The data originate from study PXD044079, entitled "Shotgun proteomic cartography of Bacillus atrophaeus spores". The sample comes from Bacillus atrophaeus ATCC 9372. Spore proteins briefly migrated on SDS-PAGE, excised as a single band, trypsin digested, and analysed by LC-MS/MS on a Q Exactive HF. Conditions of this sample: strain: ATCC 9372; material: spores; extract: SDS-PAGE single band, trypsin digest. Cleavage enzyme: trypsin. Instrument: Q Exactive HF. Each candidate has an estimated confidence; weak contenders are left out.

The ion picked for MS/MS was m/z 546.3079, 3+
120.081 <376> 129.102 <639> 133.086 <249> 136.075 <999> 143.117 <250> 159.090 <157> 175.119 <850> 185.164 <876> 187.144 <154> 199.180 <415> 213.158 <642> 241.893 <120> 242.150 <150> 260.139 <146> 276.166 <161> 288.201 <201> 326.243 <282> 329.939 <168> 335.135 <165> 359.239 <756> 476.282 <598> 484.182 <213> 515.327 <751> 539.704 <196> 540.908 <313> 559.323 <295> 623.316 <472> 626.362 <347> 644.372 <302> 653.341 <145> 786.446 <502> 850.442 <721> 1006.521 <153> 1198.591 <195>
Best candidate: IVILGAGYGGLM[Oxidation]TVTR (secure, 99%)
PTMs: oxidation on M12 | Molecular formula: C73H125N19O21S | Precursor error: +0.0 ppm | Backbone bonds with an ion: 8 of 15 | Protein match: NAD-disulfide oxidoreductase (BATR1942_13880, A0ABM5M0M1) | Protein positions: 8-23 | Stretches of unproven order: I1-V2, G5-Y8, G9-L11, T13-V14
Fragment ions:
120.081 <376> [?] 129.102 <639> [?] 133.086 <249> [?] 136.075 <999> [Imm-Y] 143.117 <250> [?] 159.090 <157> [?] 175.119 <850> [y1] 185.164 <876> [a2] 187.144 <154> [?] 199.180 <415> [?] 213.158 <642> [b2] 241.893 <120> [?] 242.150 <150> [int(LGA)] 260.139 <146> [?] 276.166 <161> [y2] 288.201 <201> [?] 326.243 <282> [b3] 329.939 <168> [?] 335.135 <165> [int(GYGG)] 359.239 <756> [?] 476.282 <598> [y4] 484.182 <213> [?] 515.327 <751> [?] 539.704 <196> [?] 540.908 <313> [?] 559.323 <295> [?] 623.316 <472> [y5] 626.362 <347> [?] 644.372 <302> [?] 653.341 <145> [?] 786.446 <502> [y8-CH4SO] 850.442 <721> [y8] 1006.521 <153> [?] 1198.591 <195> [y12]